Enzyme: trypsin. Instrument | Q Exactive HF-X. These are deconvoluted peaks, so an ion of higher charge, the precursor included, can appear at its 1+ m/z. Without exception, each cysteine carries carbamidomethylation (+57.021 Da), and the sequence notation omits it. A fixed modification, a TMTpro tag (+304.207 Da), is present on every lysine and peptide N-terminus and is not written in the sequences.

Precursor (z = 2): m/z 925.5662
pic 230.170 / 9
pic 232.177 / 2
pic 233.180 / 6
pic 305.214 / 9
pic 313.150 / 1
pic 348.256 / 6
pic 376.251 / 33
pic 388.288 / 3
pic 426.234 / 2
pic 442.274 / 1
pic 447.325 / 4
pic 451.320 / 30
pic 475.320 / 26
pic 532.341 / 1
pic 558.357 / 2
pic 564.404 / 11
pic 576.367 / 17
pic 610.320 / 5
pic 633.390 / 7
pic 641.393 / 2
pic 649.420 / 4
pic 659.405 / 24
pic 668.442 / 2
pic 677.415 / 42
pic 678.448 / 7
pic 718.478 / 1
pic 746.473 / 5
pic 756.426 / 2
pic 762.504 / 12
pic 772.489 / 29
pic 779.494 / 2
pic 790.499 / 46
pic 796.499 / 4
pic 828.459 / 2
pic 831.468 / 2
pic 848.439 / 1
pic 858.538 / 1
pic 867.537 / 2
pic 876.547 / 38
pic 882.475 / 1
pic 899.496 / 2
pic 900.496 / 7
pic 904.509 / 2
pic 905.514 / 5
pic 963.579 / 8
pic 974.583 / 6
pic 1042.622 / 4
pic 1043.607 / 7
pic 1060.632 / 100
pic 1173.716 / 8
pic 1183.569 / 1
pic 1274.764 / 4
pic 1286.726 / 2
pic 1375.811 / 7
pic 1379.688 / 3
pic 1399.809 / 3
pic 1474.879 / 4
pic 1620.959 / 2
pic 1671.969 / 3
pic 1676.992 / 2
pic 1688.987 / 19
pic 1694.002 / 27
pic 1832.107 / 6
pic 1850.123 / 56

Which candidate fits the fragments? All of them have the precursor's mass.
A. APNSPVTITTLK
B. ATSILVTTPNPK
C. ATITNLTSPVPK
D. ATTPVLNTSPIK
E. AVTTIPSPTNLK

E, AVTTIPSPTNLK.

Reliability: 0.99
Interpreted peaks:
ion	m/z
y7	1060.632
precursor	1850.123
b5	790.499
b4	677.415
y5	876.547
b1	376.251
y1	451.320
b5-H2O	772.489
b2	475.320
b4-H2O	659.405
b3	576.367
a5	762.504
y2	564.404
intact tag	305.214
y8	1173.716
y6	963.579
y3	678.448
y10	1375.811
y7-NH3	1043.607
a1	348.256
b7	974.583
int PSPTNL	610.320
y9	1274.764
y7-H2O	1042.622
a2	447.325
a4	649.420
y11	1474.879
b11	1399.809
b10	1286.726
y4	779.494
b3-H2O	558.357
int PTNL	426.234
y5-H2O	858.538
int PTN	313.150